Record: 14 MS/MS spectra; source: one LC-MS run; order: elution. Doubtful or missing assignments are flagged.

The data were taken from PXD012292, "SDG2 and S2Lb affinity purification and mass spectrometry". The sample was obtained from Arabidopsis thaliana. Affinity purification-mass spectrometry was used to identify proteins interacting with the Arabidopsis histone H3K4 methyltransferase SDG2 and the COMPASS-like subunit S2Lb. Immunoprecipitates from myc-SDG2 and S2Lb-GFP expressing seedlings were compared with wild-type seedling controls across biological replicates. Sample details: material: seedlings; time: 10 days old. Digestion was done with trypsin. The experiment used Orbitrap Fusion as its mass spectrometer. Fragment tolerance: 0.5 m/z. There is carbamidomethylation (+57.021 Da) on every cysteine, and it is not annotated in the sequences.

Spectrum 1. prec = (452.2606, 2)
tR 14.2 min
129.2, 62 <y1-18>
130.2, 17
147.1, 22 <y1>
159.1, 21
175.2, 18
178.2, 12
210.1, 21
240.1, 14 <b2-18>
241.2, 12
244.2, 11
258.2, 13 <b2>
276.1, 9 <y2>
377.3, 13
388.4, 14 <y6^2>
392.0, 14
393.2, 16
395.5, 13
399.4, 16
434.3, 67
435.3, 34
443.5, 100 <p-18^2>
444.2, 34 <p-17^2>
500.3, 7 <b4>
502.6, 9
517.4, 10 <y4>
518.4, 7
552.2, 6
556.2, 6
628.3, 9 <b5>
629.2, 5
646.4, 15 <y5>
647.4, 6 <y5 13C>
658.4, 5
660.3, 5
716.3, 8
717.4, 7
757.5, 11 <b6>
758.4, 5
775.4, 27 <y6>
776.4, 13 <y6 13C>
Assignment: KEELKEK [0.98]
Elemental formula: C39H70N10O14

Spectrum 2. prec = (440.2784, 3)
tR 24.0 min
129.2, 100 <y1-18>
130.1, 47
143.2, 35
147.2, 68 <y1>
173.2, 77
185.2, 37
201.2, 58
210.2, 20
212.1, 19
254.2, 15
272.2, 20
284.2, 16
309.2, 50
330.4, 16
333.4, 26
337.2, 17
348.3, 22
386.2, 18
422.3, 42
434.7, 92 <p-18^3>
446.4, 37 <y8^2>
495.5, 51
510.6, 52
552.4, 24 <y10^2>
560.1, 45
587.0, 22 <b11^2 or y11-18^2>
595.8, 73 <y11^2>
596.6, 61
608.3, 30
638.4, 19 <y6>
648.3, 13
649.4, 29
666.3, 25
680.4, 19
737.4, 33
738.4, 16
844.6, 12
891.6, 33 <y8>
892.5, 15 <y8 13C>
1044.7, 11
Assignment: KSIVPRPPPSLK [0.95]
Elemental formula: C61H107N17O15

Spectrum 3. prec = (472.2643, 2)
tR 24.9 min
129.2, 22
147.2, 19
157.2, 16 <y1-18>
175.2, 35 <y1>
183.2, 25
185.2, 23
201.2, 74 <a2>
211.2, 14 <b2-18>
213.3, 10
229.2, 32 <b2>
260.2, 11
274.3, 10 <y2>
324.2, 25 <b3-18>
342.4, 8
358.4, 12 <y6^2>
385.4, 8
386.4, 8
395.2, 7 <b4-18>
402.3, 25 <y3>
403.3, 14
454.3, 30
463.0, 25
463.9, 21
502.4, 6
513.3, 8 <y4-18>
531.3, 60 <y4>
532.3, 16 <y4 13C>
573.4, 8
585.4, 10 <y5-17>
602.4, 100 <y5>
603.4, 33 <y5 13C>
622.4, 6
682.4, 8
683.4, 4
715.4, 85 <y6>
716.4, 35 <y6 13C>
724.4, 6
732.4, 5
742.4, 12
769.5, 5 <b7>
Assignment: EVLAEQVR [0.99]
Elemental formula: C40H70N12O14; Taxon: Arabidopsis thaliana

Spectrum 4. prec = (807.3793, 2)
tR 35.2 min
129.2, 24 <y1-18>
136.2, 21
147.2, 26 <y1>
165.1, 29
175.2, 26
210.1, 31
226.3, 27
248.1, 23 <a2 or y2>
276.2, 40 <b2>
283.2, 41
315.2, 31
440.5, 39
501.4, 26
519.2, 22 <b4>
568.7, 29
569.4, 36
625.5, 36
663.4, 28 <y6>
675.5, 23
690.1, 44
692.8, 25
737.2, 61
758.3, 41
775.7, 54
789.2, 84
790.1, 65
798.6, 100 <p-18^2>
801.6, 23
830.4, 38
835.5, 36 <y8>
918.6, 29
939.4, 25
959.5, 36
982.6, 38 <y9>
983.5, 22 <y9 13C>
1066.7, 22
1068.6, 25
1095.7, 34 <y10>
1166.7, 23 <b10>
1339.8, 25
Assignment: M[+15.9949]QNELM[+15.9949]TATNSLTK [0.99]
Elemental formula: C64H112N18O26S2

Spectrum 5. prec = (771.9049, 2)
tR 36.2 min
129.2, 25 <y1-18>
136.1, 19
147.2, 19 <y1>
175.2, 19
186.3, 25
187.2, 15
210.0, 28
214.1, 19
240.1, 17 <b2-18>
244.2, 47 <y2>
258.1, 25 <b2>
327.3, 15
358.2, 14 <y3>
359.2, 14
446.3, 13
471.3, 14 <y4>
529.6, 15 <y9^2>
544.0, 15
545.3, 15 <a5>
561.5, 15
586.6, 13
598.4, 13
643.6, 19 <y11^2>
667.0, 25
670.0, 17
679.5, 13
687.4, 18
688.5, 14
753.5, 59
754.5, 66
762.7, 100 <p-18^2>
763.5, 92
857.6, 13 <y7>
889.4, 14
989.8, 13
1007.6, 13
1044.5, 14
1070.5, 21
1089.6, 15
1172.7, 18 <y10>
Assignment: EQIDSLKEEINPK [0.99]
Elemental formula: C66H111N17O25

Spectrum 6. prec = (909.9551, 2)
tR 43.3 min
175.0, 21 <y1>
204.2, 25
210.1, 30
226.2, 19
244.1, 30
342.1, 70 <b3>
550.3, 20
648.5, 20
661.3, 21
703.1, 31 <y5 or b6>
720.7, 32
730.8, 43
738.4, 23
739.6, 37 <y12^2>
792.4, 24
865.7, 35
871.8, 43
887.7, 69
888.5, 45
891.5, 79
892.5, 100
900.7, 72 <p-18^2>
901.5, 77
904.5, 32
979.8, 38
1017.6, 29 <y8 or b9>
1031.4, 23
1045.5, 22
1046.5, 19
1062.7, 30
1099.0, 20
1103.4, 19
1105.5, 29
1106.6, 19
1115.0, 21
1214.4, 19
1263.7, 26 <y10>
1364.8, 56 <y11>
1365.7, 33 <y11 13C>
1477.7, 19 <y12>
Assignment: GFHITFVNTVYNHNR [0.90]
Elemental formula: C83H119N25O22

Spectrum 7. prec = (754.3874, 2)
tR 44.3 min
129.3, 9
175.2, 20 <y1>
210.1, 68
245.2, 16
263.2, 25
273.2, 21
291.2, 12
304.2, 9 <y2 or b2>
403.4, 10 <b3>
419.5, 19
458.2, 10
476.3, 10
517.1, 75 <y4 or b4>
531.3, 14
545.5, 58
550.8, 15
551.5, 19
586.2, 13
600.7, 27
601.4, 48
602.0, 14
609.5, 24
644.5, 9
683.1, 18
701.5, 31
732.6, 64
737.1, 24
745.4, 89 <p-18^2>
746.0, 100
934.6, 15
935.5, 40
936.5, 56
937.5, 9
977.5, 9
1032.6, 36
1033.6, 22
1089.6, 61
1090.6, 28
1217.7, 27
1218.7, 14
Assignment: FRVNFPTEVNER [0.55]; else anything else [0.45]

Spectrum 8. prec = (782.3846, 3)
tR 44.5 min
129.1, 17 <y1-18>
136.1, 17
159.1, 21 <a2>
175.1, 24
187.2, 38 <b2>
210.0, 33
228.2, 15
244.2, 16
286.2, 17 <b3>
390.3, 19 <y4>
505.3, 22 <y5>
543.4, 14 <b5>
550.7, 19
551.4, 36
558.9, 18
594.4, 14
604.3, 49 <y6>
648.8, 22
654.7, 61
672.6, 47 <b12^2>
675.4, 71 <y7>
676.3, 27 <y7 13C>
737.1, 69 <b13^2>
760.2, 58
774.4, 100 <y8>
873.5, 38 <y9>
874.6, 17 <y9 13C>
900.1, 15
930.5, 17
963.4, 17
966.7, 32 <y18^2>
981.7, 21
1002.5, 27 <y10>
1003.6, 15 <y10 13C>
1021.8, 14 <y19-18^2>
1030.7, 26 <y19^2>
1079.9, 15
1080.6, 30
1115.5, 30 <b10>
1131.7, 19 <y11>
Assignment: SVVQEEKEGEVEEVVAVDGGEK [0.99]
Elemental formula: C98H161N25O41

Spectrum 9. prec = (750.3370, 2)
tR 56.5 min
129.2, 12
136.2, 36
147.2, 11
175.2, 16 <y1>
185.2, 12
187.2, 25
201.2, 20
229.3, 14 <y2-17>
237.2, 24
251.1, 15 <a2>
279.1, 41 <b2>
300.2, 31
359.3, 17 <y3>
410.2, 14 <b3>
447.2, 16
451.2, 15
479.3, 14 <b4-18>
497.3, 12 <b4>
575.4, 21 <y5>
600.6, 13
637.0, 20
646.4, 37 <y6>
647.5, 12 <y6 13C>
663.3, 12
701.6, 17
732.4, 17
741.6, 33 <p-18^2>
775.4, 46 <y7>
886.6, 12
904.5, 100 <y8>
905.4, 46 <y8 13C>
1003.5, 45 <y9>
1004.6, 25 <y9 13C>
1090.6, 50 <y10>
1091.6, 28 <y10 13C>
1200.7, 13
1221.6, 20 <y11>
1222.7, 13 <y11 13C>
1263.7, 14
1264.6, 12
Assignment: YDMSVEEASELAR [0.99]
Elemental formula: C62H98N16O25S

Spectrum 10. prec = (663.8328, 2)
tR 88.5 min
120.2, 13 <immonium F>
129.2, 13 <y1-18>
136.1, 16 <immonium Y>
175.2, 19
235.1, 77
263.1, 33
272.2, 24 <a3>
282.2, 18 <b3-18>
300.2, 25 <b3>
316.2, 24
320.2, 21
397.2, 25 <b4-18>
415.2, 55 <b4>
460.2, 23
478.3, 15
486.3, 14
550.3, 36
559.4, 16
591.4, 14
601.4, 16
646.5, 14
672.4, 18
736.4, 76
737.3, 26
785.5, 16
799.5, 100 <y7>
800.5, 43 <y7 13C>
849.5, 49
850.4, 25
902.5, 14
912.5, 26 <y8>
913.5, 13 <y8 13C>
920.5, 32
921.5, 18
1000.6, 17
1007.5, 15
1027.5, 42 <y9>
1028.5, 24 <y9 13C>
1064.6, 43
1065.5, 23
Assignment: [+42.0106]-GSLDLPYASSFK [0.90]
Elemental formula: C61H91N13O20

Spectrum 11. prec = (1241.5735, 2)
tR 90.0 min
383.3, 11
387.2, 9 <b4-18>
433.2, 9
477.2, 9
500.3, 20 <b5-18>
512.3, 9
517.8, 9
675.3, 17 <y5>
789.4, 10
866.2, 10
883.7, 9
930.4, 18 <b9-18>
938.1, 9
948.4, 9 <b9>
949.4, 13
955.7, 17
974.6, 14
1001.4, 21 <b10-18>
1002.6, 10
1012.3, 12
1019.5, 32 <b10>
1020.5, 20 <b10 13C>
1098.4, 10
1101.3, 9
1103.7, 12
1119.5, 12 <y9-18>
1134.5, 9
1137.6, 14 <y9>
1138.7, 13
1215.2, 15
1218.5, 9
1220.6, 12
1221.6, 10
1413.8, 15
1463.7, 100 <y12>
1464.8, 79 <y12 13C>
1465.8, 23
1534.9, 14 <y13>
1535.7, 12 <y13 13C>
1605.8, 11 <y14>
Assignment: GLM[+15.9949]SIEDDAAPTQSDFIENWVK [0.90]
Elemental formula: C108H164N26O39S

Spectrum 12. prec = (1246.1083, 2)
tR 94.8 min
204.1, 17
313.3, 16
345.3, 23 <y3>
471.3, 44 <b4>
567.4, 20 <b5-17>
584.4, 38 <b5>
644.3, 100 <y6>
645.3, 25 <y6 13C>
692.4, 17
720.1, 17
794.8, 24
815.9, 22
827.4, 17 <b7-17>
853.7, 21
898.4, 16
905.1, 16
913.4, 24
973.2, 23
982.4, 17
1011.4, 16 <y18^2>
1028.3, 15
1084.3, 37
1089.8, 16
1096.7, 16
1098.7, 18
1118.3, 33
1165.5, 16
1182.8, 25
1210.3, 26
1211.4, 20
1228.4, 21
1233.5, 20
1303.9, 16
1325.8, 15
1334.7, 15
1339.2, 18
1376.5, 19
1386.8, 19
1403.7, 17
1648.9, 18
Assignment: NLNEIIFMNNGLNSCLPSDIGR [0.90]
Elemental formula: C105H171N31O35S2

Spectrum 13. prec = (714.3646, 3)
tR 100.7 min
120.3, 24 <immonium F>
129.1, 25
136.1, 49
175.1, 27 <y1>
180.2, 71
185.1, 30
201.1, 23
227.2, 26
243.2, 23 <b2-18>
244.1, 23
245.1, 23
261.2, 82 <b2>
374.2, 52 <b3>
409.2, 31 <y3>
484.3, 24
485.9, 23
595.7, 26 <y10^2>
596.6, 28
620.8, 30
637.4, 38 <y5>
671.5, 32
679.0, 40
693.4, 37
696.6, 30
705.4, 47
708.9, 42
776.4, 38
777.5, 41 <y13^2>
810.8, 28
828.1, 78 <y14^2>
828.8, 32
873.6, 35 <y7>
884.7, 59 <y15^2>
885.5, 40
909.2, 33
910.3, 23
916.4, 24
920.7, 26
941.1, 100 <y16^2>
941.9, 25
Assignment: LM[+15.9949]LLTTM[+15.9949]DGFIHVLDSFR [0.99]
Elemental formula: C96H153N23O28S2

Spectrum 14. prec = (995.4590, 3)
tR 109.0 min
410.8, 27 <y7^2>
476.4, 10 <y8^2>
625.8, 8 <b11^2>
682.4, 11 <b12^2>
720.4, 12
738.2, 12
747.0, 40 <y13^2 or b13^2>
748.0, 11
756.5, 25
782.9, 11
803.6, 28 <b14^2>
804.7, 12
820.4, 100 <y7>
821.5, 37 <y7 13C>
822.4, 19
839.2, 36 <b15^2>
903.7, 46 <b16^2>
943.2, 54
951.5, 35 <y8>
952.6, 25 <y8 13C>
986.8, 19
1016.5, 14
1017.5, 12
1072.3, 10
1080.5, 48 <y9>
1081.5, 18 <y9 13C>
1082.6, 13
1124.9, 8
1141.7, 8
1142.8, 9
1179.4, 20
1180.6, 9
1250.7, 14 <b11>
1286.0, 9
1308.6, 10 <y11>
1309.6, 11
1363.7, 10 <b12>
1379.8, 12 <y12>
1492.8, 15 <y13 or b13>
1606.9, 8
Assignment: DMSQADFGRLELELAEVEMPGLM[+15.9949]ACR [0.90]
Elemental formula: C124H202N34O43S4